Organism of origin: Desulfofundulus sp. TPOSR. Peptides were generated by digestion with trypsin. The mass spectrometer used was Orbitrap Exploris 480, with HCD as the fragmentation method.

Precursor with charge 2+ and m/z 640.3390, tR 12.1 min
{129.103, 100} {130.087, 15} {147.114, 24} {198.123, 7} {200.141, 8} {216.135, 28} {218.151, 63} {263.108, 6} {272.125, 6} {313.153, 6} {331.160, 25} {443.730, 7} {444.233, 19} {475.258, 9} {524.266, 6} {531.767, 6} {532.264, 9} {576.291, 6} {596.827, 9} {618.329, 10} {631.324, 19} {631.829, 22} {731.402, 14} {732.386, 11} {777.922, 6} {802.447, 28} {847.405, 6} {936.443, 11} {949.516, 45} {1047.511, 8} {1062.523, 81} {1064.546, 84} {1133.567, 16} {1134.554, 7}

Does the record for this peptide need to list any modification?
Negative.

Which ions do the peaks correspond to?
147.114 (y1), 218.151 (y2), 618.329 (y5), 731.402 (y6), 802.447 (y7), 949.516 (y8), 475.258 (y8++), 1064.546 (y9), 596.827 (y10++), 216.135 (b2), 331.160 (b3), 1062.523 (b9), 531.767 (b9++), 1133.567 (b10), 129.103 (y1-H2O), 130.087 (y1-NH3), 200.141 (y2-H2O), 1047.511 (y9-NH3), 524.266 (y9-NH3++), 198.123 (b2-H2O), 313.153 (b3-H2O), 631.324 (prec-H2O++), 631.829 (prec-NH3++)

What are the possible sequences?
{"SKDFALREDAK": 0.99}

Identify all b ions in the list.
b2, b3, b9 and b10.

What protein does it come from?
Transcriptional regulator, TraR/DksA family (SAMN02745219_01934, A0A1M6H809, Desulfofundulus thermosubterraneus), residues 62 to 72.

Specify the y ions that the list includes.
y1, y2, y5, y6, y7, y8, y9 and y10.